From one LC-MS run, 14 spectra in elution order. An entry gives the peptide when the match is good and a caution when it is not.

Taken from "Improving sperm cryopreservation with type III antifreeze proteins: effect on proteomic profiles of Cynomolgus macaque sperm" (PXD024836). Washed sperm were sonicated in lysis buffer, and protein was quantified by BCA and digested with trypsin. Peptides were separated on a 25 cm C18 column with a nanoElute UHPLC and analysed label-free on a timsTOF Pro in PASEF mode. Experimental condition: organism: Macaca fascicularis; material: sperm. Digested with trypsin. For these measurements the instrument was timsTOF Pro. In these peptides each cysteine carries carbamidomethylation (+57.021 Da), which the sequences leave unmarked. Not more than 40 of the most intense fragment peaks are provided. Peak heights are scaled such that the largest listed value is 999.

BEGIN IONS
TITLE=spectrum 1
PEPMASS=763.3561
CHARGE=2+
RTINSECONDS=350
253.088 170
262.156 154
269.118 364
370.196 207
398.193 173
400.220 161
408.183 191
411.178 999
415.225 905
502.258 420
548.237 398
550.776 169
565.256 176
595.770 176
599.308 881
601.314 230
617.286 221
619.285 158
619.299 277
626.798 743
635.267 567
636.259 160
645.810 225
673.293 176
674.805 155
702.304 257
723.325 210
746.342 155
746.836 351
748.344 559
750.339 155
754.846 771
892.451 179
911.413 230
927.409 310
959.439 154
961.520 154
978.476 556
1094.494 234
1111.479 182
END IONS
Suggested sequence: no reliable match

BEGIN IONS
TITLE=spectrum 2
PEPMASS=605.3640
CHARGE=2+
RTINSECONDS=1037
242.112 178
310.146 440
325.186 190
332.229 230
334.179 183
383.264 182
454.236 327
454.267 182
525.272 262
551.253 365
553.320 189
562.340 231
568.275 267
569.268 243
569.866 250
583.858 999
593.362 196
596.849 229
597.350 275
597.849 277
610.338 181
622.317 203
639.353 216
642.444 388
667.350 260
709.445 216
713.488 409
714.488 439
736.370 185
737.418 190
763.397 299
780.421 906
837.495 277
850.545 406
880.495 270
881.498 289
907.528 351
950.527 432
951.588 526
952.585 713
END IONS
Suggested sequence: SK(carb)THAVLVALK
Estimated probability: 0.85
Other contenders: anything else (0.15)
Mass error: -8.8 ppm; Bonds covered: 7 of 10; Residues whose order the peaks leave open: S1-K2, V8-A9, L10-K11
Peaks accounted for: 242.11 -> b2-NH3 | 310.15 -> int. THA | 334.18 -> b6(2+) | 383.26 -> int. AVLV | 551.25 -> b5-NH3 | 568.28 -> b5 | 596.85 -> precursor-NH3(2+) | 597.35 -> precursor-NH3(2+) iso1 | 597.85 -> precursor-NH3(2+) iso2 | 639.35 -> a6 | 642.44 -> y6 | 667.35 -> b6 | 713.49 -> y7 | 763.40 -> b7-NH3 | 780.42 -> b7 | 850.55 -> y8 | 950.53 -> b9 | 951.59 -> y9

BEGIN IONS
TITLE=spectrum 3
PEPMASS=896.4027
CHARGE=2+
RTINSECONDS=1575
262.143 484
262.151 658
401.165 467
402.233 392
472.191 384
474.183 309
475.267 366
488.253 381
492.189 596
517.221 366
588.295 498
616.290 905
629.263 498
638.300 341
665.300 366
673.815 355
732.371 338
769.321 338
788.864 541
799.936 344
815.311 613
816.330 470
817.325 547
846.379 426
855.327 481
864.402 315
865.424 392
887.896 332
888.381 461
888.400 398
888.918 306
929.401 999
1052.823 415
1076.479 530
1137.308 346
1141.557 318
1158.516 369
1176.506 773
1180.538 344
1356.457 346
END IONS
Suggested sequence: SQTEAVTFLAN(deam)HDDSR
Estimated probability: 0.90
Other contenders: none
Mass error: -9.1 ppm; Bonds covered: 8 of 15; Residues whose order the peaks leave open: S1-Q2, T3-E4, T7-F8, A10-N11, H12-D14, S15-R16
Peaks accounted for: 262.15 -> y2 | 474.18 -> y4-H2O | 517.22 -> b5 | 588.30 -> a6 | 616.29 -> b6 | 629.26 -> y5 | 638.30 -> y11(2+) | 665.30 -> y12-NH3(2+) | 673.82 -> y12(2+) | 788.86 -> y14(2+) | 815.31 -> y7 | 846.38 -> b8-H2O | 864.40 -> b8 | 887.90 -> precursor-NH3(2+) | 888.40 -> precursor-NH3(2+) iso1 | 1158.52 -> y10-H2O | 1176.51 -> y10

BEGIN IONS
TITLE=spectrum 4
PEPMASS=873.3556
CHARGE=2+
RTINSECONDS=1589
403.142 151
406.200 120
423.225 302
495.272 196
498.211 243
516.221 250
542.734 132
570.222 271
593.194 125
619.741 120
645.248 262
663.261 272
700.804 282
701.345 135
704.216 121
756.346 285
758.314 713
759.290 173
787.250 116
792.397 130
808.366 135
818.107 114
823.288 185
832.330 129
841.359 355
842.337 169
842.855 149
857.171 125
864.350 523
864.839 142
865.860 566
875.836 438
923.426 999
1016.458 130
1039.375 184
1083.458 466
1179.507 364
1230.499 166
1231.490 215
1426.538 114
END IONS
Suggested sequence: TEN(deam)GLM(ox)CPACTATFR
Estimated probability: 0.85
Other contenders: anything else (0.15)
Mass error: -14.4 ppm; Bonds covered: 7 of 14; Residues whose order the peaks leave open: T1-E2, P8-A12, T13-R15
Peaks accounted for: 403.14 -> b4 | 406.20 -> y3-NH3 | 423.23 -> y3 | 498.21 -> b5-H2O | 516.22 -> b5 | 645.25 -> b6-H2O | 663.26 -> b6 | 700.80 -> y12(2+) | 758.31 -> y13(2+) | 759.29 -> b7-CH4SO | 808.37 -> y7-H2O | 823.29 -> b7 | 841.36 -> precursor-CH4SO(2+) | 864.35 -> precursor-H2O(2+) | 864.84 -> precursor-NH3(2+) | 923.43 -> y8 | 1083.46 -> y9 | 1230.50 -> y10

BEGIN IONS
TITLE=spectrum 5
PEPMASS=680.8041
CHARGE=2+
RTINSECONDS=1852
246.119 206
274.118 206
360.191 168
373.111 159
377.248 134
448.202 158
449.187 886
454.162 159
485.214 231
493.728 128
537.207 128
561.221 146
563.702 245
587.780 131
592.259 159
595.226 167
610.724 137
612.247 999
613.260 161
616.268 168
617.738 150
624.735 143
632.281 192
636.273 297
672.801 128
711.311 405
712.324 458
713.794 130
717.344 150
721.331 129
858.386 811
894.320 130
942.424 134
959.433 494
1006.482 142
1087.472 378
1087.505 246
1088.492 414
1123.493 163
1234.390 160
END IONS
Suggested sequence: LCQTFVYGGCR
Estimated probability: 0.99
Other contenders: none
Mass error: -9.3 ppm; Bonds covered: 6 of 10; Residues whose order the peaks leave open: L1-C2, G8-R11
Peaks accounted for: 246.12 -> a2 | 274.12 -> b2 | 449.19 -> y4 | 485.21 -> b4-H2O | 537.21 -> int. CQTF | 595.23 -> y5-NH3 | 612.25 -> y5 | 632.28 -> b5-H2O | 711.31 -> y6 | 858.39 -> y7 | 959.43 -> y8 | 1087.51 -> y9

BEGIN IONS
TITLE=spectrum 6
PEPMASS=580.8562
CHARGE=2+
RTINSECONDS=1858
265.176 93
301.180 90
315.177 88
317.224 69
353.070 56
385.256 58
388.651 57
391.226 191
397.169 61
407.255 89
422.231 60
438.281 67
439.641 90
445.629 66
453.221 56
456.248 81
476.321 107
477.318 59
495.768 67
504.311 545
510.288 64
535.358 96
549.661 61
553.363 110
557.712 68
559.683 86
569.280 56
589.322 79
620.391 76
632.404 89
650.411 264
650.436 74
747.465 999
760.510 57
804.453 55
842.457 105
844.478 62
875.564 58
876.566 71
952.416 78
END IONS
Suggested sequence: VWKPPPVIPK
Estimated probability: 0.85
Other contenders: anything else (0.15)
Mass error: -12.0 ppm; Bonds covered: 5 of 9; Residues whose order the peaks leave open: V1-W2, P6-V7, I8-K10
Peaks accounted for: 391.23 -> int. PPPV | 438.28 -> y8(2+) | 504.31 -> int. PPPVI | 553.36 -> y5 | 650.41 -> y6 | 747.47 -> y7 | 804.45 -> b7 | 875.56 -> y8

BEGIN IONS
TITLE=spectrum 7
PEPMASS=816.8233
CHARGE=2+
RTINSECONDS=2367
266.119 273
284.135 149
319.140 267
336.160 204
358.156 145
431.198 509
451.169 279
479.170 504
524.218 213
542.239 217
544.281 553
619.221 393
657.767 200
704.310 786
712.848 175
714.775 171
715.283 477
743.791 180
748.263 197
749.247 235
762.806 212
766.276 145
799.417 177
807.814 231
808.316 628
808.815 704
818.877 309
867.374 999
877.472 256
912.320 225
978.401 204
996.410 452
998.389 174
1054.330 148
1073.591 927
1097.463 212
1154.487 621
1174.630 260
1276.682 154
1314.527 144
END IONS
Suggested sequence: FGNCGTEYCLFQH
Estimated probability: 0.99
Other contenders: none
Mass error: -10.8 ppm; Bonds covered: 10 of 12; Residues whose order the peaks leave open: F1-G2, Q12-H13
Peaks accounted for: 284.14 -> y2 | 319.14 -> b3 | 431.20 -> y3 | 451.17 -> a4 | 479.17 -> b4 | 544.28 -> y4 | 619.22 -> b6-H2O | 657.77 -> y10(2+) | 704.31 -> y5 | 714.78 -> y11(2+) | 748.26 -> b7-H2O | 749.25 -> b7-NH3 | 766.28 -> b7 | 807.81 -> precursor-H2O(2+) | 808.32 -> precursor-NH3(2+) | 808.82 -> precursor-NH3(2+) iso1 | 867.37 -> y6 | 912.32 -> b8-NH3 | 978.40 -> y7-H2O | 996.41 -> y7 | 1097.46 -> y8 | 1154.49 -> y9 | 1314.53 -> y10

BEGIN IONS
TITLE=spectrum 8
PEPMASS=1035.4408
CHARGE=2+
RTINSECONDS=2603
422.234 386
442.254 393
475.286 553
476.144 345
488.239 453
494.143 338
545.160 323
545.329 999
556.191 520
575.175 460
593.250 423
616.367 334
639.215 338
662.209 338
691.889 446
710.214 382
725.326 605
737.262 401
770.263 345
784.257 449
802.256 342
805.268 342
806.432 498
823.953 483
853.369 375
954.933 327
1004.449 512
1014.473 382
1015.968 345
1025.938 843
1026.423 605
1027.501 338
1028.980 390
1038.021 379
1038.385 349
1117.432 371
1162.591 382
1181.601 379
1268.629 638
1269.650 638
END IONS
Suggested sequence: GSM(ox)SDGSYSSDYSLAAVDLK at M+1
Estimated probability: 0.60
Other contenders: anything else (0.40)
Peaks accounted for: 476.14 -> b5-H2O | 545.33 -> y5 | 616.37 -> y6 | 1025.94 -> precursor-H2O(2+) | 1026.42 -> precursor-NH3(2+) | 1181.60 -> y11 | 1268.63 -> y12

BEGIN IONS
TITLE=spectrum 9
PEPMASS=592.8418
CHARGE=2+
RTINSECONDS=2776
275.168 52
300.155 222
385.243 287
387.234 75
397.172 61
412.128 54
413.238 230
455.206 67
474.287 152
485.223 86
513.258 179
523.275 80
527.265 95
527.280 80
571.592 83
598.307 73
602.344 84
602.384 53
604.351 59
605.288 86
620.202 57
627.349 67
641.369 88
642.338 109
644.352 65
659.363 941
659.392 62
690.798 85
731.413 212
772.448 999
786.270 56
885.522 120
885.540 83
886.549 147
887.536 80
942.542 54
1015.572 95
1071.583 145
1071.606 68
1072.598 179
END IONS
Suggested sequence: IGEILGQLDVK
Estimated probability: 0.99
Other contenders: none
Mass error: -10.3 ppm; Bonds covered: 6 of 10; Residues whose order the peaks leave open: G2-E3, L8-K11
Peaks accounted for: 300.16 -> b3 | 385.24 -> a4 | 413.24 -> b4 | 474.29 -> y4 | 602.34 -> y5 | 641.37 -> y6-H2O | 642.34 -> y6-NH3 | 659.36 -> y6 | 772.45 -> y7 | 885.54 -> y8 | 1071.61 -> y10

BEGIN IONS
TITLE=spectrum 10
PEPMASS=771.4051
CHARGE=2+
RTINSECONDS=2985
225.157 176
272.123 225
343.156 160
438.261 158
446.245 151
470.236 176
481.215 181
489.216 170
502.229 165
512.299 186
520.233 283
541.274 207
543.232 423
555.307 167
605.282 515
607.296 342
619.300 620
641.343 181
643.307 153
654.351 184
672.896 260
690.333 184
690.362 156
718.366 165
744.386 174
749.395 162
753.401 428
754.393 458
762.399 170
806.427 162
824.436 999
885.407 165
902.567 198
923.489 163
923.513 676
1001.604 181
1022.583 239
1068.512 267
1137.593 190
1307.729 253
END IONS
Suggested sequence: YAIGDVVAGPMLAHK
Estimated probability: 0.90
Other contenders: none
Mass error: -7.5 ppm; Bonds covered: 6 of 14; Residues whose order the peaks leave open: Y1-A2, I3-G4, G9-K15
Peaks accounted for: 272.12 -> int. GDV | 502.23 -> b5-H2O | 520.23 -> b5 | 619.30 -> b6 | 654.35 -> y13(2+) | 718.37 -> b7 | 753.40 -> y7 | 762.40 -> precursor-H2O(2+) | 824.44 -> y8 | 923.51 -> y9 | 1022.58 -> y10 | 1137.59 -> y11

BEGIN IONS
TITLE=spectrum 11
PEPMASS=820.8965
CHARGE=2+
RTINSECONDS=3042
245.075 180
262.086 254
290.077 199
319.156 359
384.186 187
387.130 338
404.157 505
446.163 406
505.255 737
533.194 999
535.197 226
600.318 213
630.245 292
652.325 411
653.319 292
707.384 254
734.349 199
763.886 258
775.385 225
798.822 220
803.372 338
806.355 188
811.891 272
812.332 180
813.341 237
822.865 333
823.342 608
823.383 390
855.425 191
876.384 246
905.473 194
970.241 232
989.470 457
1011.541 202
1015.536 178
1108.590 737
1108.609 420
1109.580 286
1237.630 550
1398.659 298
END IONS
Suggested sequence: DKCEPVFLFSVN(deam)GK
Estimated probability: 0.85
Other contenders: anything else (0.15)
Mass error: -8.0 ppm; Bonds covered: 7 of 13; Residues whose order the peaks leave open: D1-C3, V6-F7, S10-V11, N12-K14
Peaks accounted for: 290.08 -> int. CE | 319.16 -> y3 | 387.13 -> b3-NH3 | 404.16 -> b3 | 505.26 -> y5 | 533.19 -> b4 | 630.25 -> b5 | 652.33 -> y6 | 653.32 -> b11-NH3(2+) | 811.89 -> precursor-H2O(2+) | 876.38 -> b7 | 989.47 -> b8 | 1011.54 -> y9 | 1108.61 -> y10 | 1237.63 -> y11

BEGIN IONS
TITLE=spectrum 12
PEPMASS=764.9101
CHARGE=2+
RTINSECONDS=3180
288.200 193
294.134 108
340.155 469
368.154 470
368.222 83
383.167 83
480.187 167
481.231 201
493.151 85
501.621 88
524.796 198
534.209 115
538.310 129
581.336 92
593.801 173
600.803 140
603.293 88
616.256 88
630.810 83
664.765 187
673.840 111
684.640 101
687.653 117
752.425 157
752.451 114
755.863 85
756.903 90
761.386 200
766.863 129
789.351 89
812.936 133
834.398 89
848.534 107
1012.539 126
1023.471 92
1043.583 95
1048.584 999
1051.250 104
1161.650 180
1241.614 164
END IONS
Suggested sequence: N(-nh3)NGVLPAQLHVDLR
Estimated probability: 0.20
Other contenders: NN(-nh3)GVLPAQLHVDLR (0.20); anything else (0.60)
These differ only in where the modification sits.
Peaks accounted for, assuming the first: 288.20 -> y2 | 368.15 -> b4 | 481.23 -> b5 | 524.80 -> y9(2+) | 581.34 -> y10(2+) | 752.45 -> y6 | 1048.58 -> y9 | 1161.65 -> y10 | 1241.61 -> b12

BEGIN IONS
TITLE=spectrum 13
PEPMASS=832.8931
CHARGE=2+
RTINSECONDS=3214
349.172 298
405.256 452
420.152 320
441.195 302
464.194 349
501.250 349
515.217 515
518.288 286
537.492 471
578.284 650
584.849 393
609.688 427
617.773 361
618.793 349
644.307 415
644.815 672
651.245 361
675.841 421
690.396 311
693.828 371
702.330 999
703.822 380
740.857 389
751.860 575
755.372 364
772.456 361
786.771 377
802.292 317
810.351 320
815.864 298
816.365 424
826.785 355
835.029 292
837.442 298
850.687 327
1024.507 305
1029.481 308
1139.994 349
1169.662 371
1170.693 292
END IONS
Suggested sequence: YVDHQGQLFLDDSK
Estimated probability: 0.50
Other contenders: anything else (0.50)
Peaks accounted for: 349.17 -> y3 | 464.19 -> y4 | 515.22 -> b4 | 810.35 -> b7-H2O | 837.44 -> y7

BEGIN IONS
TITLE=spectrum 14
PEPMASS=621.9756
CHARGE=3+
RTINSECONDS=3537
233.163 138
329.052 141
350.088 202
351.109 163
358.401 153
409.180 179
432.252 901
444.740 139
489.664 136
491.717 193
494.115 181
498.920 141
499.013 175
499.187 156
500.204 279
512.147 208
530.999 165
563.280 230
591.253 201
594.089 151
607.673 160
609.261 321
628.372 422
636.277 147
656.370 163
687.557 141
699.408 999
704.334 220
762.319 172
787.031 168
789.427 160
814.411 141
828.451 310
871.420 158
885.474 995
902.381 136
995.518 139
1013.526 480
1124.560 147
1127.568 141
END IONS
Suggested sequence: TMTQFLEQGEAT(-h2o)LSVAR
Estimated probability: 0.40
Other contenders: anything else (0.60)
Peaks accounted for: 432.25 -> y4 | 563.28 -> y11-NH3(2+) | 591.25 -> b5-H2O | 609.26 -> b5 | 628.37 -> y6 | 699.41 -> y7 | 704.33 -> b6-H2O | 828.45 -> y8 | 885.47 -> y9 | 995.52 -> y10-H2O | 1013.53 -> y10 | 1124.56 -> y11-H2O